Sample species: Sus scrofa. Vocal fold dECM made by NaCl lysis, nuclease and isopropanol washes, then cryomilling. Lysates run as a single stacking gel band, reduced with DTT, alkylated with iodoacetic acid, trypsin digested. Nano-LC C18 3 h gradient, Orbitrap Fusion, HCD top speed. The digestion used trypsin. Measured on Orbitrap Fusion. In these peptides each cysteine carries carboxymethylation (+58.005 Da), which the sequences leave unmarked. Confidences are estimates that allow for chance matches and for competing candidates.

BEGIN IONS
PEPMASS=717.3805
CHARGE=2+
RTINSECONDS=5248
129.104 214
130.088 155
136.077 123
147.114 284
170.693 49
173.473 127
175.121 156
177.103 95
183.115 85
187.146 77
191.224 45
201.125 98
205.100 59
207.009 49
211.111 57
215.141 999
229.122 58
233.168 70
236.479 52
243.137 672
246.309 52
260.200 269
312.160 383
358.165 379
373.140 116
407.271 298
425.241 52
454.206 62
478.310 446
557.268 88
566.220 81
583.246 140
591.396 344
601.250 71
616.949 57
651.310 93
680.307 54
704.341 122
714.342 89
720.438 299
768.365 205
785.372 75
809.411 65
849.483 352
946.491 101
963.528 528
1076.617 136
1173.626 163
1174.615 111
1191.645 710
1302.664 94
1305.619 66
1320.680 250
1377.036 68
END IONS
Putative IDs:
* IES[Formyl]LNEEIAFLK: 75%
* IES[Formyl]LNEELAFLK: 15%
I/L variants: identical fragment masses.
Measured neutral mass: 1432.746 Da
Labelled peaks (first sequence): 215.141 = a2, 1191.645 = y10, 243.137 = b2, 963.528 = y8, 478.310 = y4, 358.165 = b3, 849.483 = y7, 591.396 = y5, 720.438 = y6, 407.271 = y3, 147.114 = y1, 260.200 = y2, 1320.680 = y11, 129.104 = y1-H2O, 1173.626 = y10-H2O, 130.088 = y1-NH3, 1076.617 = y9, 373.140 = int NEE, 1174.615 = y10-NH3, 946.491 = y8-NH3, 201.125 = int S[Formyl]L-CO, 1302.664 = y11-H2O, 714.342 = b6, 229.122 = int S[Formyl]L, 211.111 = int S[Formyl]L-H2O, 425.241 = y7++